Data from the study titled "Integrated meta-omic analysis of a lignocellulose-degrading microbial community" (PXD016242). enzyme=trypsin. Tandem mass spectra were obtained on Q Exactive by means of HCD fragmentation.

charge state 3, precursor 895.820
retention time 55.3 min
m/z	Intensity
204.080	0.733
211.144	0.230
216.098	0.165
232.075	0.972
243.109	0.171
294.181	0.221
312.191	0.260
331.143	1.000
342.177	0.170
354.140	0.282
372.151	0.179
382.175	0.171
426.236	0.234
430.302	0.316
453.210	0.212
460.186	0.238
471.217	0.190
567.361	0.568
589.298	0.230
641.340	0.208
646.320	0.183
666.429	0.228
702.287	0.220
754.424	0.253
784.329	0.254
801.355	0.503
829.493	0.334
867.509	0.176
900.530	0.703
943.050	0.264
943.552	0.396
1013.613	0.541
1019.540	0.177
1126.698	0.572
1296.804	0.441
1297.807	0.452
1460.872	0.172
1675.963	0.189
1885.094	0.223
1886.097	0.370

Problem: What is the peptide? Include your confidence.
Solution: {"C[+57.0215]AVEQNVPITNYGILIAYVHGILK": "confident, 99%"}

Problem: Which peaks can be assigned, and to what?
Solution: a2 at 204.08, internal PI at 211.14, internal TN at 216.10, b2 at 232.08, internal QN at 243.11, internal PIT-H2O at 294.18, internal PIT at 312.19, b3 at 331.14, internal QNV at 342.18, internal EQN-H2O at 354.14, internal EQN at 372.15, internal PITN at 426.24, y4 at 430.30, b4 at 460.19, internal VEQN at 471.22, y5 at 567.36, internal PITNY at 589.30, internal PITNYG at 646.32, y6 at 666.43, b6 at 702.29, b7-NH3 at 784.33, b7 at 801.36, y7 at 829.49, y8 at 900.53, y17++ at 943.05, y17++ M+1 at 943.55, y9 at 1013.61, y10 at 1126.70, y12 at 1296.80, y12 M+1 at 1297.81, y17 at 1885.09, y17 M+1 at 1886.10